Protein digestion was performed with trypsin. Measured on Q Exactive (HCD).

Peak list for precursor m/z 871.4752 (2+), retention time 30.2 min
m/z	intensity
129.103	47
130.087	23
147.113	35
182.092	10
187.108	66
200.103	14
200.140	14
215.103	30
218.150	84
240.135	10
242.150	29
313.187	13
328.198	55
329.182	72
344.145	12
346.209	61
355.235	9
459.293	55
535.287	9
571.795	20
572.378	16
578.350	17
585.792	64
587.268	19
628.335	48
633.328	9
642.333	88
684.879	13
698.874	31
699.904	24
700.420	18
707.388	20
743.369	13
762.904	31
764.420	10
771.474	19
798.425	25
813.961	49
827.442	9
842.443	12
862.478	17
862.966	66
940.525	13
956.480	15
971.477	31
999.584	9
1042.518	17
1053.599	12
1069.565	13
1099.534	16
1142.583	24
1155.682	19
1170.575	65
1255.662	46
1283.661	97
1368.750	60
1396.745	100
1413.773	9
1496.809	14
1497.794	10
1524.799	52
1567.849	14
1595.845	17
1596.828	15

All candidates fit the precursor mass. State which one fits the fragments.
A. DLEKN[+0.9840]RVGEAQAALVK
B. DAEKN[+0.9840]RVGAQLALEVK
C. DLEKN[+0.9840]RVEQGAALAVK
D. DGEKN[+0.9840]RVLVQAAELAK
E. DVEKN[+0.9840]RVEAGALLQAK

Option E, DVEKN[+0.9840]RVEAGALLQAK. Matched ions (b and y): 5 for A, 4 for B, 7 for C, 7 for D and 29 for E.

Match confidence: very strong
Peak labels: 147.113 y1, 218.150 y2, 346.209 y3, 459.293 y4, 572.378 y5, 771.474 y8, 999.584 y10, 1155.682 y11, 578.350 y11^2, 699.904 y13^2, 813.961 y15^2, 215.103 b2, 344.145 b3, 587.268 b5, 743.369 b6, 842.443 b7, 971.477 b8, 1042.518 b9, 1099.534 b10, 1170.575 b11, 585.792 b11^2, 1283.661 b12, 642.333 b12^2, 1396.745 b13, 698.874 b13^2, 1524.799 b14, 762.904 b14^2, 1595.845 b15, 798.425 b15^2, 129.103 y1-H2O, 130.087 y1-NH3, 200.140 y2-H2O, 328.198 y3-H2O, 329.182 y3-NH3, 633.328 b12-H2O^2, 187.108 a2, 1142.583 a11, 1255.662 a12, 1368.750 a13, 1496.809 a14, 1567.849 a15, 862.478 p-H2O^2, 862.966 p-NH3^2, 200.103 internal-QA, 242.150 internal-LQ, 313.187 internal-LQA, 355.235 internal-LLQ